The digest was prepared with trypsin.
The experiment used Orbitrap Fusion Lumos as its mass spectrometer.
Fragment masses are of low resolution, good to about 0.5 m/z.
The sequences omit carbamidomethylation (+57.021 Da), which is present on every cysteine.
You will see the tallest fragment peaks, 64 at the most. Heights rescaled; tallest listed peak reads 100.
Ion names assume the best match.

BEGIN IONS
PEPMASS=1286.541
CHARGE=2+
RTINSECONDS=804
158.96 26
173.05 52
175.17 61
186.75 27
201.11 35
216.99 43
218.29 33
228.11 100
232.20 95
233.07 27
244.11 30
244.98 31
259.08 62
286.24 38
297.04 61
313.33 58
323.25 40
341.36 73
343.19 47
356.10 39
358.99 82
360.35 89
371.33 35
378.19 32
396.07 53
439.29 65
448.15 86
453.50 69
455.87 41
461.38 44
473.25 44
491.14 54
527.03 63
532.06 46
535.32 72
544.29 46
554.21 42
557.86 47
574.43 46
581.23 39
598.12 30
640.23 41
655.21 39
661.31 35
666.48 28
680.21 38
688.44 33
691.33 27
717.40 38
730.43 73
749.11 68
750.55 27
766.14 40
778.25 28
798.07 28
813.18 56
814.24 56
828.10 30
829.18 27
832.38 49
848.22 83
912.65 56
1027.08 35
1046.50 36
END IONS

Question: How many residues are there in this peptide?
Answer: Number of residues: 23.

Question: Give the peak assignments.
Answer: 175.17 (y(1) +R), 232.20 (y(2) +G), 448.15 (y(4) +SE), 535.32 (y(5) +S), 666.48 (y(6) +M), 813.18 (y(7) +M[Oxidation]), 798.07 (y(14)^2+), 158.96 (b(2) +GT), 228.11 (b(3)-H2O), 218.29 (a(3))

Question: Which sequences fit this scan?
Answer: GTSLMEDDEEPIVEDVM[Oxidation]MSSEGR
Estimated confidence: probable, 95%

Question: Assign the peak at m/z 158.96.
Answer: You are looking at b(2) at m/z 158.96, which corresponds to the first 2 residues (GT), charge 1+.

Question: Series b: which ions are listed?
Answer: b2.

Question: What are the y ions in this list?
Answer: y1, y2, y4, y5, y6, y7 and y14.

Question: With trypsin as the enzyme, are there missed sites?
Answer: Count: 0.